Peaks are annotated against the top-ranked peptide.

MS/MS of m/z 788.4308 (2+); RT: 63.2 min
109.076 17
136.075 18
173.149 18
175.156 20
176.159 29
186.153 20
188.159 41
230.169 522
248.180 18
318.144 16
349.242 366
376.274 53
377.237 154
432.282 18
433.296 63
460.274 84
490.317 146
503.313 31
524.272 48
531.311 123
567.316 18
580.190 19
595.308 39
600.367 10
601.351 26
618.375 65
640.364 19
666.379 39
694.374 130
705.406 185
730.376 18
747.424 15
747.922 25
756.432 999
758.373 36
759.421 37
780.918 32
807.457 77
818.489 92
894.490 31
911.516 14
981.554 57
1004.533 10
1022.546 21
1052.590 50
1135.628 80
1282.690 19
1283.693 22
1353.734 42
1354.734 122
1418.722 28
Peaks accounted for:
136.08	immonium Y
230.17	intact tag
349.24	a1
376.27	y1
377.24	b1
433.30	y2
460.27	b2-64
490.32	y3
524.27	b2
531.31	b3-64
567.32	a3
595.31	b3
600.37	y4-18
601.35	y4-17
618.38	y4
694.37	b4-64
705.41	y5
730.38	a4
756.43	prec-64^2
758.37	b4
807.46	b5-64
818.49	y6
894.49	b6-64
981.55	y7
1022.55	b7-64
1052.59	y8
1135.63	y9-64
Match: [+229.1629]-FM[+15.9949]AYLSQGGK[+229.1629]
ID confidence: secure, 99%
Molecular formula: C66[13C]8H116N14[15N]2O19S | Calculated mass: 1574.8532 Da | Mass error: -3.9 ppm | Bond coverage: 9 of 9 | Neutral mass: 1574.847 Da

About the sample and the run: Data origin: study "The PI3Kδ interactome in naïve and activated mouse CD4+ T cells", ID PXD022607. Species of origin: Mus musculus. Affinity purification of biotin-tagged PI3K p110δ from primary mouse CD4+ T cells, compared with control purifications from BirA-only mice, identifies the p110δ interactome. Purifications from unstimulated and TCR-stimulated cells were compared, and the interactome of naïve CD4+ T cells was compared with that of IL-2-expanded T cell blasts. Three independent experiments were TMT10plex-labelled and pooled. Digestion was done with trypsin. The mass spectrometer used was Q Exactive Plus, with HCD as the fragmentation method.